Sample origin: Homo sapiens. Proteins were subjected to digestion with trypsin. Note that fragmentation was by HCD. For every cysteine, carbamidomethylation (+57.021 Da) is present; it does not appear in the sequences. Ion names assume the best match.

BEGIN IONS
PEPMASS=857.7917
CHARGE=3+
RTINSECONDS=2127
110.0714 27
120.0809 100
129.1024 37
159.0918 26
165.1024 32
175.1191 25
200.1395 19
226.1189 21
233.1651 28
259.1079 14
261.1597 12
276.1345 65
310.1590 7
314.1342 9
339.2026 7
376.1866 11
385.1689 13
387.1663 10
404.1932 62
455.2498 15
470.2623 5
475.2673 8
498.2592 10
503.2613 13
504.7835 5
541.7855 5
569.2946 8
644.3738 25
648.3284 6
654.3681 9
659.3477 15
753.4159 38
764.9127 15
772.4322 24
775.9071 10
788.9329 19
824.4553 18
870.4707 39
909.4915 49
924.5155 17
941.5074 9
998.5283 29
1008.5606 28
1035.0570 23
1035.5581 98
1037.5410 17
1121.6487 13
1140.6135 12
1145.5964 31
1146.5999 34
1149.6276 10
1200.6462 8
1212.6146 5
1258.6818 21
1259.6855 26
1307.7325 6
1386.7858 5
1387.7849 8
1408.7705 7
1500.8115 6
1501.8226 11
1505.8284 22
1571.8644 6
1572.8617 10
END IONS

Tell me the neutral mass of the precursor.
Multiplying (m/z − 1.00728) by 3 gives a neutral mass of 2570.353 Da.

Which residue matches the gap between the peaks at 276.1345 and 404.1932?
The separation is 128.0587, consistent with glutamine (Q) at residue mass 128.0586.

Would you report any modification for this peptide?
The answer is no.

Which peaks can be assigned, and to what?
mz,ion
120.08,imm(F)
276.13,b2
404.19,b3
870.47,y8
1146.60,y11+i
1145.60,y11
998.53,y10
1259.69,y12+i
175.12,y1
644.37,y6
1035.06,y20²⁺
1258.68,y12
226.12,internal-GAP
259.11,b2-NH3
503.26,b4
1501.82,y14+i
1572.86,y15+i
498.26,internal-PTDAL
387.17,b3-NH3
314.13,internal-PTD
941.51,y9
475.27,a4
1387.78,y13+i
569.29,internal-PTDALA
1408.77,b13-H2O
1500.81,y14
1571.86,y15
1386.79,y13
470.26,internal-PSTIA

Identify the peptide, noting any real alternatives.
FQQVPTDALANKLFGAPEPSTIAR (confident, 99%)

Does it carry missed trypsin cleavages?
The number of missed sites is 1: after K12.

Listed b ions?
b2, b3 and b4.

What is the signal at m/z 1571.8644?
The signal at m/z 1571.8644 is annotated y15: the last 15 residues (ANKLFGAPEPSTIAR), charge 1+.

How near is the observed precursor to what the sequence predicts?
Theoretical m/z 857.7904; mass error +1.5 ppm.